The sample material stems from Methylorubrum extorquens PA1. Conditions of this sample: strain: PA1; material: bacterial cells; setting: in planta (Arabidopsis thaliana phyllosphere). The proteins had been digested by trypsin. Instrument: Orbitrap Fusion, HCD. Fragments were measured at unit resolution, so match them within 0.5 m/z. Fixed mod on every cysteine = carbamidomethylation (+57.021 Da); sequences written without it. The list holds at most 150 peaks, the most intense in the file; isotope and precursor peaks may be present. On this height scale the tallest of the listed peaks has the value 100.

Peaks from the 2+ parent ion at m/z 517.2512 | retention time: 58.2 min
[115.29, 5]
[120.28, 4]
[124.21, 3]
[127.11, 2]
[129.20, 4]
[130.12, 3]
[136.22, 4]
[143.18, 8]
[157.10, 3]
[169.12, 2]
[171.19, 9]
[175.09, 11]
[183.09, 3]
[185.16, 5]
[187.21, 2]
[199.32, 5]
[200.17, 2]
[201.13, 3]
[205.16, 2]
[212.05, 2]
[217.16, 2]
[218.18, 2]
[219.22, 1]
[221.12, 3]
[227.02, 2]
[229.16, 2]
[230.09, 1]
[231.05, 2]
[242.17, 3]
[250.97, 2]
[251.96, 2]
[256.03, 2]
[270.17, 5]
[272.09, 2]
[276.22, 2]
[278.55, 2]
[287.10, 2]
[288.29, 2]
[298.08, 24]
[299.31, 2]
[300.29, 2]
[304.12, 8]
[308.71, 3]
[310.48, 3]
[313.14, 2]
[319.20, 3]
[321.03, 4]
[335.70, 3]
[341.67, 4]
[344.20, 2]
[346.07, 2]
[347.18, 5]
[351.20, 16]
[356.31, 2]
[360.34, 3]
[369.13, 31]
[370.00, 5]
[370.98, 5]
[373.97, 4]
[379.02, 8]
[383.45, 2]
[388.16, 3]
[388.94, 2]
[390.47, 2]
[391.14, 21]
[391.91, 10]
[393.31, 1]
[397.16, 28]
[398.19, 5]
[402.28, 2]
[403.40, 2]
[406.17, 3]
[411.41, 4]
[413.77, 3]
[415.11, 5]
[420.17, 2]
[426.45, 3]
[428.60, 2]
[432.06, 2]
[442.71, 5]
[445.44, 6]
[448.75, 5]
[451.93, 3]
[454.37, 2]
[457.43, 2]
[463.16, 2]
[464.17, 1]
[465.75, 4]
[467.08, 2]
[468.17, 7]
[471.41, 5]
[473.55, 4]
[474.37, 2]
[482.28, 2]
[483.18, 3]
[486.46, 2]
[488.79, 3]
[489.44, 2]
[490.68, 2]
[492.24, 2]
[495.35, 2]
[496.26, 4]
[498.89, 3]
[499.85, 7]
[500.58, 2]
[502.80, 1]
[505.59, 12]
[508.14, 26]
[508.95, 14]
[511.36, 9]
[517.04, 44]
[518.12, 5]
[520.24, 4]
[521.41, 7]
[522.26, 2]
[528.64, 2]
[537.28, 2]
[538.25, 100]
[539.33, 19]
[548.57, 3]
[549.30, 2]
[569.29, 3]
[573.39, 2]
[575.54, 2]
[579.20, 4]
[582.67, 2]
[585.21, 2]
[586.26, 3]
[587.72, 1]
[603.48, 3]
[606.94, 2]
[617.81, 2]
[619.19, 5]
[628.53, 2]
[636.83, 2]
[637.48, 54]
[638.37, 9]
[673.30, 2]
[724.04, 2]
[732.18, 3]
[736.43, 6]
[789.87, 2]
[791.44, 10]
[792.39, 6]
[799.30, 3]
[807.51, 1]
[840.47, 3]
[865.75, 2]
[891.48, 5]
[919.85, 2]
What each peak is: 175.09 y1, 304.12 y2, 391.14 y3, 538.25 y4, 637.48 y5, 736.43 y6, 298.08 b3, 397.16 b4, 496.26 b5, 157.10 y1-H2O, 287.10 y2-NH3, 520.24 y4-H2O, 369.13 y6++ or a4, 508.14 p-H2O++, 398.19 b4 isotope, 539.33 y4 isotope, 638.37 y5 isotope
Peptide call: [-17.0265]-QGEVVFSER (99%)
Elemental formula: C45H68N12O16
Share of listed intensity explained: 42%
Bonds covered: 6 of 8
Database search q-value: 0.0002
Precursor neutral mass: 1032.488 Da
Residues whose order the peaks leave open: Q1-E3